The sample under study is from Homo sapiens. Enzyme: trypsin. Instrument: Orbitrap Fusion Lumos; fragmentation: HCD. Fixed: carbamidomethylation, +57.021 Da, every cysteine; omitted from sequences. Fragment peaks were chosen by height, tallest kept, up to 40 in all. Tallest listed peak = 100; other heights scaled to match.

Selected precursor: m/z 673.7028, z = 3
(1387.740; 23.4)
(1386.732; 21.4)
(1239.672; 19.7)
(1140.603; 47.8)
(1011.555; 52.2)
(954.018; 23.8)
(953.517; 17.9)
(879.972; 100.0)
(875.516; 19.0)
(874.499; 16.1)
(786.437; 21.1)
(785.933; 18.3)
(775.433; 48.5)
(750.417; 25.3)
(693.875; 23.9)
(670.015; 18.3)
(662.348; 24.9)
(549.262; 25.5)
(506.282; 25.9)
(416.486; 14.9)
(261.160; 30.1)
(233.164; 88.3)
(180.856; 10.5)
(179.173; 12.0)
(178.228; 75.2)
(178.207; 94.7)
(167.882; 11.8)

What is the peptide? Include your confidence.
IFSTALFVEHVLLGTESR (99%)

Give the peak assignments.
a2 at 233.164; b2 at 261.160; y9²⁺ at 506.282; y5 at 549.262; y6 at 662.348; y12²⁺ at 693.875; y13²⁺ at 750.417; y7 at 775.433; y14²⁺ at 785.933; y14²⁺ 13C at 786.437; y8 at 874.499; y16²⁺ at 879.972; y17²⁺ at 953.517; y17²⁺ 13C at 954.018; y9 at 1011.555; y10 at 1140.603; y11 at 1239.672; y12 at 1386.732; y12 13C at 1387.740

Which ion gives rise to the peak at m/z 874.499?
m/z 874.499 is assigned as y8, that is, the last 8 residues (VLLGTESR), charge 1+.

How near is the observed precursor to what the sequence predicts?
By calculation the m/z is 673.7018, which means an error of +1.4 ppm.

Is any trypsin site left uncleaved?
No missed sites.

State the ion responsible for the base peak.
The peak at m/z 879.972 is the ion y16²⁺, which here means the last 16 residues (STALFVEHVLLGTESR), charge 2+.